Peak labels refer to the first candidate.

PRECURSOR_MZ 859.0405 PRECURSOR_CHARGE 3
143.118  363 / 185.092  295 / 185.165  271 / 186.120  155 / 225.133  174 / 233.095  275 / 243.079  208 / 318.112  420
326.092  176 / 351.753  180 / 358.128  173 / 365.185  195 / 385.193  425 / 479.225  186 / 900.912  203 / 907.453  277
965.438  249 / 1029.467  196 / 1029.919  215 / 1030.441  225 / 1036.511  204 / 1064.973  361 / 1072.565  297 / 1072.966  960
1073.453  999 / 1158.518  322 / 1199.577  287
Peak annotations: 365.185 y3, 479.225 y4, 907.453 y8, 1036.511 y9, 1199.577 y10, 1072.966 y18++, 318.112 b3, 243.079 b2-H2O, 233.095 a2
Candidate: EMGISEEDFNSHYESLLDNSMK (very likely)
Error: +4.1 ppm | Backbone bonds with an ion: 7 of 21 | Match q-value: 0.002 | Source protein: Alcohol dehydrogenase (CPZ25_017555, A0A4P9CBM2) | Precursor neutral mass: 2574.100 Da | Residues the ladder does not order: E1-G3, S5-H12, S15-D18, S20-K22

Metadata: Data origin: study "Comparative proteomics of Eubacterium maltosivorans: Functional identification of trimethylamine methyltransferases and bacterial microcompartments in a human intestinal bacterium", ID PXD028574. The biological source of the sample is Eubacterium maltosivorans. Experimental condition: material: cells; medium: basal medium with 2.5 g/L peptone and 2.5 g/L yeast extract; treatment: betaine; dose: 20 mM; time: late exponential phase. Proteolysis: trypsin. Fragmentation: HCD; instrument: Orbitrap Exploris 480.